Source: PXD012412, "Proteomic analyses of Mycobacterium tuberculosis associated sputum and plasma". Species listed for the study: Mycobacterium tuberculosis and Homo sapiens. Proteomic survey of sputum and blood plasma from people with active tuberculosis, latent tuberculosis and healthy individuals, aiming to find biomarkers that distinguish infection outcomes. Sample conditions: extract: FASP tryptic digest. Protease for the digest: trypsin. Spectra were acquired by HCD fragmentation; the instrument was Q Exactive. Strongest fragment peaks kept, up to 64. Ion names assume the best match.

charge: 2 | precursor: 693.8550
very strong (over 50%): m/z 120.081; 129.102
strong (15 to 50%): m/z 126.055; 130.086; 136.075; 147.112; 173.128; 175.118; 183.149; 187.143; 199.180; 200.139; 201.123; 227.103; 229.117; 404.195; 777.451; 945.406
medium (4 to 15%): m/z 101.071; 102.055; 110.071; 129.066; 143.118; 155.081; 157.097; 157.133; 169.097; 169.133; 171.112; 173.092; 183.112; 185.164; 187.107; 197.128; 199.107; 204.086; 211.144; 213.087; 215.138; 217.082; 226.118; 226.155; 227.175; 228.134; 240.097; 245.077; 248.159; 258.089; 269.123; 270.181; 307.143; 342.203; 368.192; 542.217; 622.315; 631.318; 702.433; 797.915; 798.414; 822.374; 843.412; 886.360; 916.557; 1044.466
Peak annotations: 147.112 -> y_1 +K | 307.143 -> y_2 +C[+57.0215] | 404.195 -> y_3 +P | 945.406 -> y_7 | 1044.466 -> y_8 +V | 215.138 -> b_2 +TL | 270.181 -> b_5++ +KVP | 129.102 -> y_1-H2O | 130.086 -> y_1-NH3 | 197.128 -> b_2-H2O | 187.143 -> a_2 | 542.217 -> internal-PC[+57.0215]HF | 110.071 -> immonium H | 120.081 -> immonium F
ID: TLKVPC[+57.0215]HFPC[+57.0215]K, probability 99%
PTMs: carbamidomethylation on C6 and carbamidomethylation on C10 | Explained intensity: 36% | Backbone bonds with an ion: 7 of 10 | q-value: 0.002 | Source protein: Polymeric immunoglobulin receptor (PIGR, P01833) | Protein's organism: Homo sapiens | Neutral mass: 1385.695 Da | Specificity: one end was not made by the enzyme | Residues whose order the peaks leave open: T1-L2, C6-F8